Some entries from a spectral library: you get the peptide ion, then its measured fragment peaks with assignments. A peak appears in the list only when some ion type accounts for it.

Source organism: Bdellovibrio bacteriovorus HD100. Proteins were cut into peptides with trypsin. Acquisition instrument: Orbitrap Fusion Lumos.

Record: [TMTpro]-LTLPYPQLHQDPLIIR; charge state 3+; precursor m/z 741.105
peak 110.071 12.0 H immonium
peak 211.144 2.6 int(LP)
peak 226.118 13.6 int(PQ)
peak 233.128 5.0 int(PY-CO)
peak 251.149 3.7 int(LH)
peak 261.123 3.2 int(PY)
peak 266.124 2.8 int(HQ)
peak 288.203 2.9 y2
peak 305.215 4.7 tag ion
peak 339.202 6.5 int(PQL)
peak 381.151 4.8 int(HQD)
peak 390.303 3.0 a1
peak 418.298 11.5 b1
peak 476.261 2.8 int(PQLH)
peak 486.234 2.1 int(PYPQ)
peak 496.286 11.8 y8²⁺
peak 501.336 4.5 b2-H2O
peak 519.345 22.0 b2
peak 594.393 3.1 y5-NH3
peak 604.434 5.6 a3
peak 611.422 100.0 y5
peak 614.422 9.0 b3-H2O
peak 632.430 71.6 b3
peak 665.384 21.3 y11²⁺
peak 719.344 7.3 int(PQLHQD)
peak 726.450 10.5 y6
peak 729.481 4.8 b4
peak 795.442 2.6 y13²⁺
peak 805.947 8.6 b11²⁺
peak 837.484 2.6 y7-NH3
peak 854.507 20.8 y7
peak 864.551 9.0 a5
peak 892.544 38.9 b5
peak 991.565 28.7 y8
peak 1104.652 13.0 y9
peak 1117.655 4.9 b7
peak 1215.693 3.0 y10-NH3
peak 1230.735 4.6 b8
peak 1232.704 4.3 y10
peak 1329.760 24.9 y11
peak 1589.877 11.2 y13
Match probability: 0.99

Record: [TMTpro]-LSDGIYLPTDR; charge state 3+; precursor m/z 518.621
peak 136.076 44.7 Y immonium
peak 175.119 19.3 y1
peak 244.627 16.0 y4²⁺
peak 305.215 8.5 tag ion
peak 391.193 9.4 y3
peak 418.299 21.5 b1
peak 470.236 5.2 y4-H2O
peak 471.220 14.1 y4-NH3
peak 487.321 5.8 b2-H2O
peak 488.246 100.0 y4
peak 505.329 7.5 b2
peak 601.329 21.8 y5
peak 620.358 23.2 b3
peak 677.378 83.2 b4
peak 762.469 27.6 a5
peak 764.392 42.5 y6
peak 790.462 53.0 b5
peak 953.532 11.8 b6
Match probability: 0.99

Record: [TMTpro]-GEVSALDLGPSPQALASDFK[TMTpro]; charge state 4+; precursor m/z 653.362
peak 120.081 19.5 F immonium
peak 226.118 18.9 int(PQ)
peak 229.118 9.5 int(EV)
peak 297.155 32.9 int(PQA)
peak 300.156 13.0 int(ALD)
peak 387.187 9.2 int(EVSA)
peak 410.204 11.2 int(PSPQ)
peak 410.238 8.0 int(PQAL)
peak 451.319 90.5 y1
peak 481.240 10.9 int(PSPQA)
peak 491.278 27.4 b2
peak 562.349 8.4 a3
peak 568.310 7.6 int(PQALAS)
peak 590.346 36.8 b3
peak 598.387 57.9 y2
peak 640.863 13.5 y9²⁺
peak 659.368 45.7 b4-H2O
peak 677.379 50.5 b4
peak 713.417 16.5 y3
peak 730.404 20.3 b5-H2O
peak 732.902 7.3 y11²⁺
peak 748.414 100.0 b5
peak 800.445 50.5 y4
peak 853.464 7.5 y5-H2O
peak 861.500 14.1 b6
peak 871.482 44.0 y5
peak 976.525 92.2 b7
peak 984.574 13.7 y6
peak 1055.608 17.7 y7
peak 1089.608 12.2 b8
peak 1146.629 15.5 b9
Match probability: 0.99

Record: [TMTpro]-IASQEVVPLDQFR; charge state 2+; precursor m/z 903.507
peak 305.160 4.1 y2-NH3
peak 305.214 14.8 tag ion
peak 322.187 5.1 y2
peak 326.171 5.4 int(PLD)
peak 390.303 23.3 a1
peak 418.298 46.3 b1
peak 432.234 4.4 y3-H2O
peak 433.217 3.4 y3-NH3
peak 450.245 100.0 y3
peak 454.228 5.1 int(PLDQ)
peak 489.335 17.0 b2
peak 548.245 3.2 y4-NH3
peak 565.272 6.6 y4
peak 576.367 9.9 b3
peak 686.412 2.8 b4-H2O
peak 704.425 8.8 b4
peak 758.381 16.8 y6-NH3
peak 775.408 51.2 y6
peak 805.472 3.3 a5
peak 833.467 28.9 b5
peak 857.446 3.5 y7-NH3
peak 874.475 16.6 y7
peak 894.496 10.9 p-H2O²⁺
peak 932.535 36.4 b6
peak 973.545 17.1 y8
peak 1003.611 3.0 a7
peak 1031.604 41.5 b7
peak 1102.587 14.6 y9
peak 1230.644 11.5 y10
peak 1317.677 35.7 y11
peak 1356.771 8.4 b10
peak 1388.714 73.1 y12
Match probability: 0.99